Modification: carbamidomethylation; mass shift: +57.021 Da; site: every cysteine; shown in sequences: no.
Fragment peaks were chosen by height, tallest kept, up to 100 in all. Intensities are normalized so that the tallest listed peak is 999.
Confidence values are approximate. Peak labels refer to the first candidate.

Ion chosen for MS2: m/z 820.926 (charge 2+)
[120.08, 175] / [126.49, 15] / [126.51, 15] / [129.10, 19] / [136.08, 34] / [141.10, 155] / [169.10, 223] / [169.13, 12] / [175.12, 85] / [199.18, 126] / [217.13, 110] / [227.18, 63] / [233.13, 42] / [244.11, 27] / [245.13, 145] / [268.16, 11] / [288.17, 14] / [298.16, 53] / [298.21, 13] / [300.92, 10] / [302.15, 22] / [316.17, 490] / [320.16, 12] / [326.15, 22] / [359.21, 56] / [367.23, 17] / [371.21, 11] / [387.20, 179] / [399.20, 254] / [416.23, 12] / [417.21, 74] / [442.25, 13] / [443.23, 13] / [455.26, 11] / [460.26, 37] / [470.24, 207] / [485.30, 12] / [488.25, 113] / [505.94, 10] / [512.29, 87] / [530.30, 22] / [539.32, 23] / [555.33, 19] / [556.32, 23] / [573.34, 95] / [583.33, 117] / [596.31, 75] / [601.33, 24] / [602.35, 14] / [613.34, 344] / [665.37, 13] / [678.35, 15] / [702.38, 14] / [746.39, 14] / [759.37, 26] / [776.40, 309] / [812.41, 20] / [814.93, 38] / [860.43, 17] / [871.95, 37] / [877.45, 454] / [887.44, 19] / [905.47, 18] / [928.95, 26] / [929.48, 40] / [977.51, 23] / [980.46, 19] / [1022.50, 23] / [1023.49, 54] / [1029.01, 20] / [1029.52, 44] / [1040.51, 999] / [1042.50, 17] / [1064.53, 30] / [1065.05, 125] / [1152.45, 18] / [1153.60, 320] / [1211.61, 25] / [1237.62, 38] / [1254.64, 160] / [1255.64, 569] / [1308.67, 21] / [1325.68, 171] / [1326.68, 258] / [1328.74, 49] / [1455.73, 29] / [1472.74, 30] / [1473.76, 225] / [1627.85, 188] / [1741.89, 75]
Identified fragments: 136.08 = imm Y | 141.10 = a2 | 169.10 = b2 | 175.12 = y1 | 217.13 = int(PF-CO) | 245.13 = int(PF) | 288.17 = a3 | 298.16 = b3-H2O | 302.15 = int(FAT-H2O) | 316.17 = b3 | 320.16 = int(FAT) | 326.15 = int(PNN) | 359.21 = a4 | 387.20 = b4 | 417.21 = int(PFAT) | 460.26 = a5 | 470.24 = b5-H2O | 488.25 = b5 | 530.30 = int(PFATI) | 573.34 = a6 | 583.33 = b6-H2O | 596.31 = y5-NH3 | 601.33 = b6 | 613.34 = y5 | 746.39 = b7-H2O | 759.37 = y6-NH3 | 776.40 = y6 | 812.41 = parent-NH3²⁺ | 860.43 = y7-NH3 | 877.45 = y7 | 1022.50 = y8-H2O | 1023.49 = y8-NH3 | 1040.51 = y8 | 1153.60 = y9 | 1237.62 = y10-NH3 | 1254.64 = y10 | 1325.68 = y11 | 1326.68 = y11 isotope | 1455.73 = y12-NH3 | 1472.74 = y12
Matches:
#1 APFATIYTYPNNIR, probability 99%
Molecular formula: C77H113N19O21
Calculated monoisotopic mass: 1639.8358 Da
Intensity explained: 67%
Source protein: Glutathione S-transferase (SMACR_07466, A0A8S8ZD03)
Protein positions: 2-15
Observed mass: 1639.837 Da
Stretches of unproven order: A1-P2, P10-I13

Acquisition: The sample was sourced from Sordaria macrospora. Experimental condition: strain: R19027 (wild type); genotype: wild type; genome: PRJNA391581; material: mycelium; time: 7 days; medium: BMM liquid medium; method: trypsin digestion, pH 8. The proteins were cleaved with trypsin.